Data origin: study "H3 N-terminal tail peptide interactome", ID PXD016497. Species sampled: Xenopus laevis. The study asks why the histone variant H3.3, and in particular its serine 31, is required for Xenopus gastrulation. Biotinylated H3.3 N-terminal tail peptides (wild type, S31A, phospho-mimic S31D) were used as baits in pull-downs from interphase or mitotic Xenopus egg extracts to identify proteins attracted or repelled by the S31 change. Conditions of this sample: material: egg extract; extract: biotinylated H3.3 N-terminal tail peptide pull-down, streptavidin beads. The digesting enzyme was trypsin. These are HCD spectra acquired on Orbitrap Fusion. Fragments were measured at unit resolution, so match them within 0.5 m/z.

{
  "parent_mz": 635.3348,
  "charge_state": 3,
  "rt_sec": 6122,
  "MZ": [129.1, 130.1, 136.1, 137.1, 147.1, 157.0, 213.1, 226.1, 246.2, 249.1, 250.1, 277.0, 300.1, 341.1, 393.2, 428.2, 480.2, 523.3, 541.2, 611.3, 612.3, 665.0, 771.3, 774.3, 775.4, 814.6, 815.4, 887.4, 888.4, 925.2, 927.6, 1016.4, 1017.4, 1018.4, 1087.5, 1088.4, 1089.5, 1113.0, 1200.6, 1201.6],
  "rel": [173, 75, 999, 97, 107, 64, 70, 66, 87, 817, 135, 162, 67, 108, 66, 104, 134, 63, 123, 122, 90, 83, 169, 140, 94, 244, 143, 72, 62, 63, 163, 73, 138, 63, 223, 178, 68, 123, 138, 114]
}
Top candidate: YISPDKLAELYMSFVK (very high)
Chemical formula: C90H138N18O25S | Calculated monoisotopic mass: 1902.9801 Da | Explained intensity: 71% | Neutral mass: 1902.983 Da
Labelled peaks: y1-H2O 129.1 | imm Y 136.1 | y1 147.1 | y2 246.2 | a2 249.1 | b2 277.0 | y3 393.2 | y4 480.2 | y5 611.3 | y11 2+ 665.0 | y13 2+ 771.3 | y6 774.3 | y14 2+ 814.6 | y7 887.4 | y8 1016.4 | b9 1017.4 | b9 13C 1018.4 | y9 1087.5 | y9 13C 1088.4 | y10 1200.6 | y10 13C 1201.6